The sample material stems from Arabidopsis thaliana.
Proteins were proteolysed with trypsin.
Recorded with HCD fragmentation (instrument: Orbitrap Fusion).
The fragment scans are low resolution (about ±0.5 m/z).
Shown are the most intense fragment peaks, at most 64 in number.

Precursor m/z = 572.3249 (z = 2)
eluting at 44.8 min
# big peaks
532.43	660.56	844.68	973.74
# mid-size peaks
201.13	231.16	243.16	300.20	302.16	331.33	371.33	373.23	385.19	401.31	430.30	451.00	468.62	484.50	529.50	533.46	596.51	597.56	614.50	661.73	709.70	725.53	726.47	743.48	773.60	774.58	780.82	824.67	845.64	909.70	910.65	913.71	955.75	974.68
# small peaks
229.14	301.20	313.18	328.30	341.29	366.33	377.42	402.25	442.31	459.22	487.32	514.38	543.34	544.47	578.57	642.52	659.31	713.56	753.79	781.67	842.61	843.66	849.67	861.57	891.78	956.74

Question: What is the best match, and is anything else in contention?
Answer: AVEAIKPGM[Oxidation]VL, probable

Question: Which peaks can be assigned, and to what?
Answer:
| m/z | ion |
|---|---|
| 532.43 | y5 |
| 973.74 | y9 |
| 660.56 | y6 |
| 844.68 | y8 |
| 773.60 | y7 |
| 974.68 | y9 M+1 |
| 533.46 | y5 M+1 |
| 371.33 | b4 |
| 300.20 | b3 |
| 661.73 | y6 M+1 |
| 845.64 | y8 M+1 |
| 774.58 | y7 M+1 |
| 484.50 | b5 |
| 709.70 | b7 |
| 231.16 | y2 |
| 913.71 | b9 |
| 642.52 | y6-H2O |
| 514.38 | y5-H2O |

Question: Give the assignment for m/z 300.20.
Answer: m/z: 300.20 | Ion: b3 | Description: the first 3 residues (AVE), charge 1+

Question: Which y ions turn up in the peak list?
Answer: y2, y5, y6, y7, y8 and y9.

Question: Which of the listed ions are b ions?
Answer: b3, b4, b5, b7 and b9.

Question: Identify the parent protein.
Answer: Probable ribose-5-phosphate isomerase 3, chloroplastic (RPI3, Q9S726), residues 56 to 66; it is shared, with other genes numbering 1.